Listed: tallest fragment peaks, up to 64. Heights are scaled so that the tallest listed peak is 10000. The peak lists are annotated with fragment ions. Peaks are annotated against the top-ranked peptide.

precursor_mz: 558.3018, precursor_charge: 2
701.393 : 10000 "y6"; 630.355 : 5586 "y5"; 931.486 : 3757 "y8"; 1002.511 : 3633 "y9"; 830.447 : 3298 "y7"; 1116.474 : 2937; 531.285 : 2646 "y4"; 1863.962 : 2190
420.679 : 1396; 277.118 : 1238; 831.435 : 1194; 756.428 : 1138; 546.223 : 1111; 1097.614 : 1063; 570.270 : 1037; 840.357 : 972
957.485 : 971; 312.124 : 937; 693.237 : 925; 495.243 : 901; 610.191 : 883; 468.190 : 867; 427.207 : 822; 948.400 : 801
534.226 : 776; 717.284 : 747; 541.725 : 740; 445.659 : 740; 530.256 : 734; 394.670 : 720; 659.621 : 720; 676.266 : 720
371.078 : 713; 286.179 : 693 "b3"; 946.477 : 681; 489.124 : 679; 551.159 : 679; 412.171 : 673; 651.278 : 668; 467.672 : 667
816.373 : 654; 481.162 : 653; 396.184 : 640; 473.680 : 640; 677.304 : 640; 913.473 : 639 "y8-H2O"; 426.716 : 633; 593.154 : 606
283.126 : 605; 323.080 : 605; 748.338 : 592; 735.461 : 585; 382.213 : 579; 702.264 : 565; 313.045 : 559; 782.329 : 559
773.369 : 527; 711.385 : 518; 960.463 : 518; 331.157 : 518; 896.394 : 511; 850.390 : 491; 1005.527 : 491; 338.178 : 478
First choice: IATEAVENIR (0.99)
PTMs: none | Chemical formula: C47H82N14O17 | Theoretical neutral mass: 1114.5982 Da | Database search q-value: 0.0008 | Taxon: Mus musculus | Precursor neutral mass: 1114.589 Da | Residues whose order the peaks leave open: E7-R10

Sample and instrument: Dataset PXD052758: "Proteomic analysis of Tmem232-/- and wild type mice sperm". Sample organism: Mus musculus. Experimental condition: material: sperm from caudal epididymis; time: 8 weeks old; multiplexed genotypes: Tmem232 knockout and wild type. The protease here was trypsin. Run on timsTOF Pro. Charge deconvolution was applied to those fragments whose charge was readable.